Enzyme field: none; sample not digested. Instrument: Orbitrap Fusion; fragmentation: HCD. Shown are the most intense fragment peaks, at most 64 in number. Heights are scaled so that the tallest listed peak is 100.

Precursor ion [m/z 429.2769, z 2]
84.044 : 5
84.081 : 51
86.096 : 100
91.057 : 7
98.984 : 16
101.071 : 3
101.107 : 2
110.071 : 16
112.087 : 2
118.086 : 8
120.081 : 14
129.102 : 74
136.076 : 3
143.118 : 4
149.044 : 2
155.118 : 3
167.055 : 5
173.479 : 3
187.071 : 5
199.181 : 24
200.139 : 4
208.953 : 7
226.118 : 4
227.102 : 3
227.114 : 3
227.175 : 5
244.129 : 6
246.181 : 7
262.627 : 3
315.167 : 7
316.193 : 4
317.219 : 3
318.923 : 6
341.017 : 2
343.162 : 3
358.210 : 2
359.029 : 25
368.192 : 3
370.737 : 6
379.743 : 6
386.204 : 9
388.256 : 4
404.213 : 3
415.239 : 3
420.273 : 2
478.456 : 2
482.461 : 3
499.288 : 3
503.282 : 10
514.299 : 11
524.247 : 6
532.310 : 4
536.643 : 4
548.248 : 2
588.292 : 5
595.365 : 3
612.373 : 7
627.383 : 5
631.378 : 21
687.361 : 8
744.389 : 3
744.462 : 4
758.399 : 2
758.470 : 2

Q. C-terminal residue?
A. The residue is valine (V).

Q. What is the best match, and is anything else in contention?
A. LLKDAAKV
Estimated confidence: 99%
Other candidates: none in contention

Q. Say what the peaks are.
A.
- 84.081: K-17 immonium
- 86.096: L/I immonium
- 101.107: K immonium
- 118.086: y1
- 199.181: a2
- 227.175: b2
- 246.181: y2
- 315.167: int KDA
- 316.193: y6^2
- 317.219: y3
- 370.737: b7^2
- 386.204: int KDAA
- 388.256: y4
- 420.273: prec-18^2
- 503.282: y5
- 612.373: b6
- 631.378: y6
- 744.462: y7